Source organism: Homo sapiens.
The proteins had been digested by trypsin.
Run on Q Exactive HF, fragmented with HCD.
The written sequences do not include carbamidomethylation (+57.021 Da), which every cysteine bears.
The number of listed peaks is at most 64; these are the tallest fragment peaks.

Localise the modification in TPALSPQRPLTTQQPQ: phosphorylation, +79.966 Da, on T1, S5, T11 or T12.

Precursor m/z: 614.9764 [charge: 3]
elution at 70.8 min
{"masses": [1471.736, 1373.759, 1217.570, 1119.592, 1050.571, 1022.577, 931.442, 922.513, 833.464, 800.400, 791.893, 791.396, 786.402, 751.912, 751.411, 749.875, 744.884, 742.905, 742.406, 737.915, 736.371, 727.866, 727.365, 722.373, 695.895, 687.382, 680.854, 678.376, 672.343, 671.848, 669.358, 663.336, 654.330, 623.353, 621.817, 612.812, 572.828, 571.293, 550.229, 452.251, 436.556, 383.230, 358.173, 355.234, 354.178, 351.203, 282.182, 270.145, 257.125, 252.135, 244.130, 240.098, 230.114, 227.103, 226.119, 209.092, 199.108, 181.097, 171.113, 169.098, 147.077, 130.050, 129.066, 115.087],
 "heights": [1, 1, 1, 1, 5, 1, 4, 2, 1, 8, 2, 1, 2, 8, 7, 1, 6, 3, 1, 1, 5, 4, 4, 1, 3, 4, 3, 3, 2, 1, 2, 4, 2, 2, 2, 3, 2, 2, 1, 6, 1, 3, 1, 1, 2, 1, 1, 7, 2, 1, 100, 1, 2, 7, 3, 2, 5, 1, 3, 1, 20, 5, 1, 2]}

S5, not T1, is consistent with b2 at 199.108, b3 at 270.145 and b4 at 383.230. The site that agrees with b5 at 550.229, b10^2 at 571.293 and b8 at 931.442 is S5 and not T11. The evidence from b10^2 at 571.293, b11^2 at 621.817 and b8 at 931.442 fits S5 and not T12. The location is S5: TPALS(ph)PQRPLTTQQPQ.

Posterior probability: 99%
Peak annotations: 147.077 = y1; 244.130 = y2; 199.108 = b2; 270.145 = b3; 383.230 = b4; 550.229 = b5; 931.442 = b8; 571.293 = b10^2; 621.817 = b11^2; 672.343 = b12^2; 1471.736 = b13; 736.371 = b13^2; 800.400 = b14^2; 129.066 = y1-18; 130.050 = y1-17; 226.119 = y2-18; 227.103 = y2-17; 354.178 = y3-18; 1050.571 = y9-18; 181.097 = b2-18; 252.135 = b3-18; 452.251 = b5-98; 833.464 = b8-98; 572.828 = b11-98^2; 612.812 = b11-18^2; 623.353 = b12-98^2; 663.336 = b12-18^2; 1373.759 = b13-98; 687.382 = b13-98^2; 727.365 = b13-18^2; 751.411 = b14-98^2; 791.396 = b14-18^2; 791.893 = b14-17^2; 171.113 = a2; 355.234 = a4; 169.098 = int(PA); 230.114 = int(TQ); 257.125 = int(QQ); 282.182 = int(PAL); 358.173 = int(TQQ); 669.358 = int(PLTTQQ); 727.866 = b13-18^2 isotope; 751.912 = b14-98^2 isotope